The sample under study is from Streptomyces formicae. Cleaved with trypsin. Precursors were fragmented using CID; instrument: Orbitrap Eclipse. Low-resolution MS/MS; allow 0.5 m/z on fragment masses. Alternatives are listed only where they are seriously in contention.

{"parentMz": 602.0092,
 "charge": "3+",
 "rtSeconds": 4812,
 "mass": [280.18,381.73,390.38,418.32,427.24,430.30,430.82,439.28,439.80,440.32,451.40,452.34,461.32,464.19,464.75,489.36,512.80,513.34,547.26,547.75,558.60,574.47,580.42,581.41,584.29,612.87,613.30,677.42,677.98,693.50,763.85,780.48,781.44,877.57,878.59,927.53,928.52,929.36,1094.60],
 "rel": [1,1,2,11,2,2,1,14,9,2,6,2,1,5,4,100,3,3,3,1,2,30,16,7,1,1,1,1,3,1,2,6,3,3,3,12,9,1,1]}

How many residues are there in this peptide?
11 residues long.

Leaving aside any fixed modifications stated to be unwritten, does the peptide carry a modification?
Yes, as follows: a TMTpro tag on the N-terminus and a TMTpro tag on K11.

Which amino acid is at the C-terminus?
Lysine [K].

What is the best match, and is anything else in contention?
[TMTpro]-GPASYFPSIEK[TMTpro], 99%

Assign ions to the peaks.
- y5++, 439.28
- y1, 451.40
- y1 iso1, 452.34
- b6++, 464.19
- b8-H2O++, 547.26
- y2, 580.42
- y2 iso1, 581.41
- y5, 877.57
- b6, 927.53

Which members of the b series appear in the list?
b6.